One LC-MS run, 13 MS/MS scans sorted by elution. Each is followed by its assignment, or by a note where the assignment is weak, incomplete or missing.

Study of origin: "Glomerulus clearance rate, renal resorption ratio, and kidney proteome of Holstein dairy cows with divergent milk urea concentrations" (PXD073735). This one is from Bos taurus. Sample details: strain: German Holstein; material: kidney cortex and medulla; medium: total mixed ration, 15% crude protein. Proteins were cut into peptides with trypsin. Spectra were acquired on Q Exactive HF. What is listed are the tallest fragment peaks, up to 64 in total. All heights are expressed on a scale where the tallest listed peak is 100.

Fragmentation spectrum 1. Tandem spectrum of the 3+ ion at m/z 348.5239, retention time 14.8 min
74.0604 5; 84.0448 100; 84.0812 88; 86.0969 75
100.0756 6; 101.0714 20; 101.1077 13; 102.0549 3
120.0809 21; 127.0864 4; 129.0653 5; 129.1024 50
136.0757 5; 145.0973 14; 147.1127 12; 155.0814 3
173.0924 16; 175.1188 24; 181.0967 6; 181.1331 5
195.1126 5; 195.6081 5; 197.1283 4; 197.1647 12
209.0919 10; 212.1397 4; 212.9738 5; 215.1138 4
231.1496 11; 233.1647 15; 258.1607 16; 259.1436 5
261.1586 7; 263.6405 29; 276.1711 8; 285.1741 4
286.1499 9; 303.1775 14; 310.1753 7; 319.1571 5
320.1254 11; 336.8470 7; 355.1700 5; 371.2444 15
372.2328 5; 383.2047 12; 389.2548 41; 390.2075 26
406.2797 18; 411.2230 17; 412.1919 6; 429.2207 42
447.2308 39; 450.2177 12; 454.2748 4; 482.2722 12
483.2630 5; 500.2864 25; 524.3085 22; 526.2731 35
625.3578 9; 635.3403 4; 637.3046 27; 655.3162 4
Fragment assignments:
y1+	175.1188
y2+	303.1775
y3+	390.2075
y3++	195.6081
y4+	447.2308
y6+	655.3162
b2+	276.1711
b3+	389.2548
b4+	500.2864
y2-NH3+	286.1499
y4-H2O+	429.2207
y4-H2O++	215.1138
y5-H2O+	526.2731
y5-H2O++	263.6405
y6-H2O+	637.3046
y6-H2O++	319.1571
b2-H2O+	258.1607
b2-NH3+	259.1436
b3-H2O+	371.2444
b4-H2O+	482.2722
b4-NH3+	483.2630
a1+	101.1077
internal PG-CO	127.0864
internal PG	155.0814
internal Q[Ammonia-loss]P-CO	181.0967
internal Q[Ammonia-loss]P	209.0919
internal FL-CO	233.1647
internal FL	261.1586
immonium Q-NH3	84.0448
immonium K-NH3	84.0812
immonium L/I	86.0969
immonium Q	101.0714
immonium F	120.0809
Likeliest peptide: KFLQ[Ammonia-loss]PGSQR
Confidence in the match: likely, 75%

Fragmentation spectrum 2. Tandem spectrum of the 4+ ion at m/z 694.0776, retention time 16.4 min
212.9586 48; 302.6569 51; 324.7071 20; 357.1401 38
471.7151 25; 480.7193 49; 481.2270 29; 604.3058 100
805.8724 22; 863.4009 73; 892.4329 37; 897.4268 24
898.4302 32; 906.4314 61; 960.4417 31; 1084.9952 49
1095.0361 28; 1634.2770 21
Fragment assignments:
y6+	604.3058
y6++	302.6569
y9+	863.4009
y10+	960.4417
y10++	480.7193
b19++	906.4314
y10-H2O++	471.7151
b19-H2O++	897.4268
internal PGSD	357.1401
Likeliest peptide: IASGRPAGDGEGRQETAASPGSDPSGSTR at M+2
Confidence in the match: possible, 55%
Next best: IASGRPAGDGEGRQ[Deamidated]ETAASPGSDPSGSTR at M+1 - unlikely, 5%

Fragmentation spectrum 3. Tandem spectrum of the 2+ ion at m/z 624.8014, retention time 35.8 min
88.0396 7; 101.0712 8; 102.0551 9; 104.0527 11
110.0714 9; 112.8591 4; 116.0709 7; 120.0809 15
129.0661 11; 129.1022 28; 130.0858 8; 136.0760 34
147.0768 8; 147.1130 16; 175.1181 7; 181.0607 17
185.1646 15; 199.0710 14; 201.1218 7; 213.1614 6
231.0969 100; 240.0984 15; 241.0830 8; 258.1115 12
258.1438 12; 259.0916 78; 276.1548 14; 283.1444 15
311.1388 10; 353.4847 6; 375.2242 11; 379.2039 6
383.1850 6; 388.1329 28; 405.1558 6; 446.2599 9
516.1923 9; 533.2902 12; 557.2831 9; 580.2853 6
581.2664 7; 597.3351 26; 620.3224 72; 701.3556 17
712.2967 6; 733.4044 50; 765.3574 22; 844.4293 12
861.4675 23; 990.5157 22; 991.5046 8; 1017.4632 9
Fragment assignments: no ion series assigned
Likeliest peptide: no peptide assigned

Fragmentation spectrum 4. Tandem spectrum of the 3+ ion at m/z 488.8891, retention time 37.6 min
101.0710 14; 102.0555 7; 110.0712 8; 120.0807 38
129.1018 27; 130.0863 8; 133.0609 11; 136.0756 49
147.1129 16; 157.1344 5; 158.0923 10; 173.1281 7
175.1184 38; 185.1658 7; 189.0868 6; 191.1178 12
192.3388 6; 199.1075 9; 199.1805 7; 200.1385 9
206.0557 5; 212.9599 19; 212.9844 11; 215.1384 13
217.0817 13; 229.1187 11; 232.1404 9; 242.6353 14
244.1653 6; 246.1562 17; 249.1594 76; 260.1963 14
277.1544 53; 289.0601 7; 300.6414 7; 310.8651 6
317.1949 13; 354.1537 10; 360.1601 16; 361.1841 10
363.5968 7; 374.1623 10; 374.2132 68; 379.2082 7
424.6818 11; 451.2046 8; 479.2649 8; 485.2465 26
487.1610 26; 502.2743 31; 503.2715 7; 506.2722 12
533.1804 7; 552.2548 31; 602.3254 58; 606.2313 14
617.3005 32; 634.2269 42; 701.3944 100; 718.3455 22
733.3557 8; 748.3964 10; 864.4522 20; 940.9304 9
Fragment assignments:
y1+	175.1184
y2+	246.1562
y3+	317.1949
y4+	374.2132
y5+	502.2743
y6+	617.3005
y7+	718.3455
b2+	199.1075
b4+	487.1610
b5+	634.2269
b6++	374.1623
b7++	424.6818
y1-NH3+	158.0923
y5-NH3+	485.2465
y6-NH3++	300.6414
a5+	606.2313
internal PHC[Trioxidation]F	533.1804
immonium Q	101.0710
immonium H	110.0712
immonium F	120.0807
Likeliest peptide: TPHC[Trioxidation]FLTDQGAAR
Confidence in the match: probable, 85%

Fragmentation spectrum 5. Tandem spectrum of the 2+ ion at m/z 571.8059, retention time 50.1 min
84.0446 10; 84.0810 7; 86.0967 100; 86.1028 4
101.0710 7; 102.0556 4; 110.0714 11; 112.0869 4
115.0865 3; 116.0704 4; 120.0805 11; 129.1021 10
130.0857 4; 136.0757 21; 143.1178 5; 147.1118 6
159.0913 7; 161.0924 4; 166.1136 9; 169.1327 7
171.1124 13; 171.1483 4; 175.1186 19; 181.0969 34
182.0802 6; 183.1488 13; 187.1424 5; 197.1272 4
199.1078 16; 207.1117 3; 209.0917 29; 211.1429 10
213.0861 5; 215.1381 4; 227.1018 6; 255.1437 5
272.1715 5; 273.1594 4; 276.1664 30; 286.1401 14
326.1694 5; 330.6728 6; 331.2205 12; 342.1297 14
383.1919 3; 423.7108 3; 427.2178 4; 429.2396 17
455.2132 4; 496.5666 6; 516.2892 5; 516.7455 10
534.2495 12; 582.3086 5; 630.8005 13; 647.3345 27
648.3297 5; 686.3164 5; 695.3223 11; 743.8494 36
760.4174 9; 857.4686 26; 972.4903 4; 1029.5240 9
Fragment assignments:
y1+	175.1186
y2+	276.1664
y4+	534.2495
y5+	647.3345
y6+	760.4174
y7+	857.4686
y7++	429.2396
y8+	972.4903
y9+	1029.5240
b2+	171.1124
b3+	286.1401
b4+	383.1919
a2+	143.1178
internal PL-CO	183.1488
internal PL	211.1429
internal DP	213.0861
internal DPL	326.1694
internal PLLE[Methyl]D	582.3086
immonium L/I	86.0967
immonium R-NH3	112.0869
Likeliest peptide: IGDPLLE[Methyl]DTR
Confidence in the match: likely, 80%
Next best: IGDPLLED[Methyl]TR - unlikely, 5%

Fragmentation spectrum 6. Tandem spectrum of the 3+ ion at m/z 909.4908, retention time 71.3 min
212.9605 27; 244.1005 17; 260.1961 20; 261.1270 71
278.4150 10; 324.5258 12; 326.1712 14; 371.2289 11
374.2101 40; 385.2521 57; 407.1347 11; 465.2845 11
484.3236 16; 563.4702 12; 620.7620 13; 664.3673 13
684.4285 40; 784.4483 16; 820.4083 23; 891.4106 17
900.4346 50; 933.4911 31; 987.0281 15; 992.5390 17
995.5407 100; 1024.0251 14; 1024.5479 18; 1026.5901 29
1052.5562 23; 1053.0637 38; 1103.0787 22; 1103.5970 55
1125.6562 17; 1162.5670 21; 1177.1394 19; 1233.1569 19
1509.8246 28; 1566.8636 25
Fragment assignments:
y3+	385.2521
y4+	484.3236
y9+	1026.5901
y10+	1125.6562
y14+	1509.8246
y15+	1566.8636
y19++	995.5407
y21++	1052.5562
y22++	1103.0787
y24++	1233.1569
b2+	261.1270
b3+	374.2101
y19-NH3++	987.0281
b23-NH3++	1162.5670
internal ELK	371.2289
y21++ iso1	1053.0637
Likeliest peptide: IM[Oxidation]LFTGGPPTQGPGMVVGDELKVPIR at M+1
Confidence in the match: probable, 90%

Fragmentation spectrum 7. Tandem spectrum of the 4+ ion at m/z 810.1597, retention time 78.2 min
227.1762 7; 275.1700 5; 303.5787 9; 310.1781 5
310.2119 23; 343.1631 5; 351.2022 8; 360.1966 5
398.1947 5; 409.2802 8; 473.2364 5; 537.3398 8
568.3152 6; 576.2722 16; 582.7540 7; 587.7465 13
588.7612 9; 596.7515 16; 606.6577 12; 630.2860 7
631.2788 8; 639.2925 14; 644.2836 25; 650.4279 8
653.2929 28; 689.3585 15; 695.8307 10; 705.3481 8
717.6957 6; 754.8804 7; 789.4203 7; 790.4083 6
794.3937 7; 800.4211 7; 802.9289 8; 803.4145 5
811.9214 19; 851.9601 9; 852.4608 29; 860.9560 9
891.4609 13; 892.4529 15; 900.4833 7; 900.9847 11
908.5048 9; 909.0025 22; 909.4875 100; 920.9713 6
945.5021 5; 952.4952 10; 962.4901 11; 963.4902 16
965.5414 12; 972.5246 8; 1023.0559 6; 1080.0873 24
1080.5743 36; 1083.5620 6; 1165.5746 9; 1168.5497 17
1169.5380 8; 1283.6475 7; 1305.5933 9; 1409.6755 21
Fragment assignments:
y3+	351.2022
y10+	1168.5497
y13+	1409.6755
y13++	705.3481
y14++	754.8804
y16++	860.9560
y17++	909.4875
y17+++	606.6577
y26+++	963.4902
b10++	596.7515
b11+	1305.5933
b11++	653.2929
b26+++	962.4901
y10-NH3++	576.2722
y16-H2O++	851.9601
y17-H2O++	900.4833
y17-NH3++	900.9847
b10-H2O++	587.7465
b11-H2O++	644.2836
internal II	227.1762
internal IPV	310.2119
internal PVLV	409.2802
internal SKEQ	473.2364
internal PVLVGA	537.3398
y16-H2O++ iso1	852.4608
Likeliest peptide: AM[Oxidation]ESHKDEFTIIPVLVGALSESKEQEFGK at M+2
Confidence in the match: probable, 85%

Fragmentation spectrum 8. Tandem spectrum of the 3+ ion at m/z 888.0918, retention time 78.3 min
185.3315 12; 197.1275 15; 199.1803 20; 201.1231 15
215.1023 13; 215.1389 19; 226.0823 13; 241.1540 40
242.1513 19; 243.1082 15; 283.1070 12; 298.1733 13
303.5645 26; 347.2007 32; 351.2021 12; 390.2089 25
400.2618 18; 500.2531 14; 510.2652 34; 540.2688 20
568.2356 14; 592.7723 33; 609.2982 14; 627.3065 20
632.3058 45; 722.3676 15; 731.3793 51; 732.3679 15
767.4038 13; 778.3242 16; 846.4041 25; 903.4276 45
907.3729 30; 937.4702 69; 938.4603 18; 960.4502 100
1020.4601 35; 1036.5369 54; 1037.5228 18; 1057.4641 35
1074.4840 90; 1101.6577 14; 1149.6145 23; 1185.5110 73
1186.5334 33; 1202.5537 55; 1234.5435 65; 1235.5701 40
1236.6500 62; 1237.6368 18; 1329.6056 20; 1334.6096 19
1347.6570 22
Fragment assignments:
y3+	390.2089
y5+	632.3058
y6+	731.3793
y7+	846.4041
y8+	903.4276
y9+	960.4502
y10+	1074.4840
y11+	1202.5537
b7+	778.3242
b8+	907.3729
b9+	1020.4601
b11+	1234.5435
b12+	1347.6570
y4-H2O+	500.2531
y10-NH3+	1057.4641
y11-NH3+	1185.5110
y11-H2O++	592.7723
b12-H2O+	1329.6056
internal VD	215.1023
internal IQ	242.1513
internal QN	243.1082
Likeliest peptide: AGTTW[Dioxidation]TQEIVDLIQNGGDVNQSQR
Confidence in the match: likely, 80%

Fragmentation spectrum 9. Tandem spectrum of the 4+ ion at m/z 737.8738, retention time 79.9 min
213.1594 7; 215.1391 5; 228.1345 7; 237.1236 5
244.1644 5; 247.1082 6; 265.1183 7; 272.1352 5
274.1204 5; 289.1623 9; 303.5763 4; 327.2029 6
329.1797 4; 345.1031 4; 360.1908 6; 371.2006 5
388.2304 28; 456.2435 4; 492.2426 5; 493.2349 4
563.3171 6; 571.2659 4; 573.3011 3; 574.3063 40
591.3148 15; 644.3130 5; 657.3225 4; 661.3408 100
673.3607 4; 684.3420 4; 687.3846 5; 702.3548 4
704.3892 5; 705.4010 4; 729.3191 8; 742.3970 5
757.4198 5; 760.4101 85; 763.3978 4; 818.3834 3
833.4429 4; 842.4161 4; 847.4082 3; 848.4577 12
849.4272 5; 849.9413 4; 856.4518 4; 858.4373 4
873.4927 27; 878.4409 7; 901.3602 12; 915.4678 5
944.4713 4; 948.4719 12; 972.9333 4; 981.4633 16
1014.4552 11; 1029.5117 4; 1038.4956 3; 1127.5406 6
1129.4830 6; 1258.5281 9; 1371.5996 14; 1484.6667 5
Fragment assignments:
y2+	289.1623
y3+	388.2304
y4+	574.3063
y5+	661.3408
y6+	760.4101
y7+	873.4927
y15++	858.4373
y17++	944.4713
b2+	265.1183
b4+	492.2426
b5+	591.3148
b6+	704.3892
b7+	833.4429
b8+	948.4719
b19++	1038.4956
y2-NH3+	272.1352
y3-NH3+	371.2006
y5-NH3+	644.3130
y6-H2O+	742.3970
y11-H2O++	657.3225
y15-H2O++	849.4272
b2-H2O+	247.1082
b3-H2O+	360.1908
b5-H2O+	573.3011
b18-H2O++	972.9333
a2+	237.1236
a5+	563.3171
internal VL	213.1594
internal TL	215.1391
internal LN	228.1345
internal SW	274.1204
internal LNV	327.2029
internal TLN	329.1797
internal NVLE	456.2435
Likeliest peptide: YTLNVLEDLGDGQKAN[Deamidated]DDIIVSWVNR
Confidence in the match: possible, 40%
Next best: YTLNVLEDLGDGQKANDDIIVSWVNR at M+1 - unlikely, 35%; YTLNVLEDLGDGQ[Deamidated]KANDDIIVSWVNR - unlikely, 20%

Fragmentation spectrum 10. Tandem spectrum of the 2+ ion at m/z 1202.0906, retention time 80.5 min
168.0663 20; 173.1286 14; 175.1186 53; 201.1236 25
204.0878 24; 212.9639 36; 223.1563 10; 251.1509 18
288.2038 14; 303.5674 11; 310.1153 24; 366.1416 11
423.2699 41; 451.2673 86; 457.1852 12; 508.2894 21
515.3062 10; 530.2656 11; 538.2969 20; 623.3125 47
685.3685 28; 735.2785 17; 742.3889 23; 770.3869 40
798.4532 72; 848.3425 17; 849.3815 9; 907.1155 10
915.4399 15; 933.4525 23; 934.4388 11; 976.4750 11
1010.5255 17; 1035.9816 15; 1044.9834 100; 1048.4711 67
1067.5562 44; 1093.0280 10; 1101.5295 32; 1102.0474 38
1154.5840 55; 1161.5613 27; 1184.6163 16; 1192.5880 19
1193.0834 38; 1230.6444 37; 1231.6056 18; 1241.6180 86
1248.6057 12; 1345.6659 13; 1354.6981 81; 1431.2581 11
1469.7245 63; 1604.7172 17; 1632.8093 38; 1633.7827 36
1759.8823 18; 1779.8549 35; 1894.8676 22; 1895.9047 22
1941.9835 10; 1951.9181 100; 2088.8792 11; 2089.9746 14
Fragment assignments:
y1+	175.1186
y2+	288.2038
y4+	538.2969
y5+	685.3685
y6+	798.4532
y8+	1010.5255
y9+	1067.5562
y10+	1154.5840
y11+	1241.6180
y12+	1354.6981
y13+	1469.7245
y14+	1632.8093
y15+	1779.8549
y16+	1894.8676
y18++	1044.9834
y19++	1101.5295
b2+	201.1236
b4+	451.2673
b5+	508.2894
b6+	623.3125
b7+	770.3869
b8+	933.4525
b9+	1048.4711
b10+	1161.5613
b11+	1248.6057
b15+	1604.7172
b18+	1951.9181
b18++	976.4750
y18-H2O++	1035.9816
y19-NH3++	1093.0280
b8-H2O+	915.4399
a2+	173.1286
a4+	423.2699
a7+	742.3889
precursor-H2O++	1192.5880
precursor-NH3++	1193.0834
internal LH-CO	223.1563
internal LH	251.1509
internal HGD	310.1153
internal HGDF	457.1852
Likeliest peptide: SLLHGDFYDLSSGPDLFSYIR at M+1
Confidence in the match: confident, 99%

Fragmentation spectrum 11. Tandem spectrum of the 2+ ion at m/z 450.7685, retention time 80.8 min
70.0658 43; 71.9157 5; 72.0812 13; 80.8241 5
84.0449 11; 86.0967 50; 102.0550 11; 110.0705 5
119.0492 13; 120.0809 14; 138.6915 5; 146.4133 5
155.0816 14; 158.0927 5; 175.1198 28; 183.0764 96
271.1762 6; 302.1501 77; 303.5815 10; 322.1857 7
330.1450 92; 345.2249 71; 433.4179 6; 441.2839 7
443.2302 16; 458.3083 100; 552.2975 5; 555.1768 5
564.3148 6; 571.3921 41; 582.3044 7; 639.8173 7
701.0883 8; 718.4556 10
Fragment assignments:
y1+	175.1198
y3+	345.2249
y4+	458.3083
y5+	571.3921
y6+	718.4556
b2+	183.0764
b3+	330.1450
b4+	443.2302
y1-NH3+	158.0927
y2-NH3+	271.1762
y4-NH3+	441.2839
a2+	155.0816
a3+	302.1501
immonium P	70.0658
immonium L/I	86.0967
immonium F	120.0809
Likeliest peptide: [Formyl]-GPFLLGIR
Confidence in the match: probable, 90%

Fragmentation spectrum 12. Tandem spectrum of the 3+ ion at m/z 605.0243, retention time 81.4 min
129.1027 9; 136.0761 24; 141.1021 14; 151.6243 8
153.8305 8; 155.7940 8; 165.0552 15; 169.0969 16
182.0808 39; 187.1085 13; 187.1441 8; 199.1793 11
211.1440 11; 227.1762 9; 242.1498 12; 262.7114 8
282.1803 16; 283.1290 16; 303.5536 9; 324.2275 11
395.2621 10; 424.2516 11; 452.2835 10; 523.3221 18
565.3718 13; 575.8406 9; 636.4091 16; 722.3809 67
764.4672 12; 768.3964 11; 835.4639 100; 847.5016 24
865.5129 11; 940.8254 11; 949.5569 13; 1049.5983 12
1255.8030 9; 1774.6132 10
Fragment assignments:
y1+	182.0808
y2+	283.1290
y6+	722.3809
y7+	835.4639
y9+	1049.5983
b2+	169.0969
b3+	282.1803
b4+	395.2621
b5+	452.2835
b6+	523.3221
b7+	636.4091
b8+	764.4672
b9+	865.5129
b9-H2O+	847.5016
a2+	141.1021
internal LL-CO	199.1793
internal PL	211.1440
internal LL	227.1762
internal LQ	242.1498
internal PLL	324.2275
internal PLLGAL	565.3718
immonium Y	136.0761
Likeliest peptide: APLLGALQTLLSRPVTY
Confidence in the match: confident, 99%

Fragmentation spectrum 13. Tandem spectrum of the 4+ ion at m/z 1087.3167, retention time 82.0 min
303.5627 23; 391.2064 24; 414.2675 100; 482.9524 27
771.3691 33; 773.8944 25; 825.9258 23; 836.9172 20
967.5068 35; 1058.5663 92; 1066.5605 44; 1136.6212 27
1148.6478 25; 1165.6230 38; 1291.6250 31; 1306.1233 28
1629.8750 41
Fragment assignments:
y4+	414.2675
y15+	1629.8750
y19++	1058.5663
y21++	1136.6212
b7+	771.3691
b9+	967.5068
b10+	1066.5605
b11+	1165.6230
b15++	825.9258
Likeliest peptide: SAIRDNNPVVVLENELM[Oxidation]YGVPFELPSEAQSKDFLIPIGK at M+1
Confidence in the match: possible, 60%